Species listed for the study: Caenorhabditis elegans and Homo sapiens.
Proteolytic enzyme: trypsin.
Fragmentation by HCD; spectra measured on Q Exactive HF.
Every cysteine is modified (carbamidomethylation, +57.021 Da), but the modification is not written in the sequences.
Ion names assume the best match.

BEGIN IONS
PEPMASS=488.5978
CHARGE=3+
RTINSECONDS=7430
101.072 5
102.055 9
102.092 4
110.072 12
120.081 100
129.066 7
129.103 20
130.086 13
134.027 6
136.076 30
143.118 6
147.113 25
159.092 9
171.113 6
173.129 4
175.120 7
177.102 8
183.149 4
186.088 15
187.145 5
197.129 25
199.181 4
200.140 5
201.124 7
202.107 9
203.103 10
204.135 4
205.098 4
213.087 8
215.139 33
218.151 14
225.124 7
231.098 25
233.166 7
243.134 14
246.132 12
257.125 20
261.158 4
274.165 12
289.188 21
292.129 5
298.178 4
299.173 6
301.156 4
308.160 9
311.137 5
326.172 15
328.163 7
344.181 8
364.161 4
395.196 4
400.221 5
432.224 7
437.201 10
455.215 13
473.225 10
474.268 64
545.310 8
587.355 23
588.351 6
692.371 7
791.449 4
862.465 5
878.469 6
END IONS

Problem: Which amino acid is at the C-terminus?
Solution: Lysine (K)

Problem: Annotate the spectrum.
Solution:
147.113,y1 +K
218.151,y2 +A
289.188,y3 +A
474.268,y5 +GQ
587.355,y6 +I
791.449,y8 +GF
878.469,y9 +S
243.134,b2 +EI
344.181,b3 +T
473.225,b4 +E
129.103,y1-H2O
130.086,y1-NH3
200.140,y2-H2O
201.124,y2-NH3
400.221,y4-NH3
225.124,b2-H2O
326.172,b3-H2O
455.215,b4-H2O
102.055,a1
215.139,a2
143.118,internal IG-CO
171.113,internal IG
177.102,internal GF-CO
186.088,internal GQ
203.103,internal TE-CO
205.098,internal GF
213.087,internal TE-H2O
231.098,internal TE
233.166,internal FI-CO
257.125,internal GQA
261.158,internal FI
292.129,internal SGF
299.173,internal IGQ
328.163,internal GQAA
101.072,immonium Q
120.081,immonium F

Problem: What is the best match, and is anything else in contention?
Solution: EITEISGFIGQAAK
Certainty: 99%

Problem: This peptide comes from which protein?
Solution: Putative phospholipase B-like 2 (F09B12.3, O62146, Caenorhabditis elegans), residues 421 to 434.

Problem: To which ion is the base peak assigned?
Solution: The annotation at m/z 120.081 is immonium F, which stands for the immonium ion of phenylalanine.

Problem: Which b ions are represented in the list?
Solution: b2, b3 and b4.